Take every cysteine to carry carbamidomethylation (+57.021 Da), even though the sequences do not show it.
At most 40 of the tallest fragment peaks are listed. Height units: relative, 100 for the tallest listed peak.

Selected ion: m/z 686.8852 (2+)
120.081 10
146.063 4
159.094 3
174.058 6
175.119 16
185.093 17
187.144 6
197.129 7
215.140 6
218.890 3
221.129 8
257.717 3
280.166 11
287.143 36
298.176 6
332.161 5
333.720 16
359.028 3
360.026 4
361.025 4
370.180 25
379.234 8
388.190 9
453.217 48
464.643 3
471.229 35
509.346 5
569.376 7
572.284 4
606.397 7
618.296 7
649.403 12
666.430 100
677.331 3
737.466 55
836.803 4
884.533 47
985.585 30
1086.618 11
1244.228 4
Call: [Acetyl]-MLTTFAPPALLR
How sure: 99%
Molecular formula: C64H105N15O16S | Theoretical neutral mass: 1371.7584 Da | Mass error: -1.9 ppm | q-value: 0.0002 | Precursor neutral mass: 1371.756 Da
What each peak is:
120.081 10 imm. F
146.063 4 a1
159.094 3 unknown
174.058 6 b1
175.119 16 y1
185.093 17 unknown
187.144 6 internal-LT-CO
197.129 7 internal-LT-H2O
215.140 6 internal-LT
218.890 3 unknown
221.129 8 unknown
257.717 3 unknown
280.166 11 unknown
287.143 36 b2
298.176 6 unknown
332.161 5 unknown
333.720 16 y6++
359.028 3 unknown
360.026 4 unknown
361.025 4 unknown
370.180 25 b3-H2O
379.234 8 internal-PPAL
388.190 9 b3
453.217 48 unknown
464.643 3 unknown
471.229 35 b4-H2O
509.346 5 unknown
569.376 7 y5
572.284 4 unknown
606.397 7 unknown
618.296 7 b5-H2O
649.403 12 y6-NH3
666.430 100 y6
677.331 3 unknown
737.466 55 y7
836.803 4 unknown
884.533 47 y8
985.585 30 y9
1086.618 11 unknown
1244.228 4 unknown

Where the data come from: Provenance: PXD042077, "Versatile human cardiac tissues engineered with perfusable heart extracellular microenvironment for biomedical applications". This one is from Sus scrofa domesticus. Recorded for this sample: material: decellularized heart extracellular matrix hydrogel. The digest was prepared with trypsin. For these measurements the instrument was Q Exactive HF and fragmentation was done by HCD.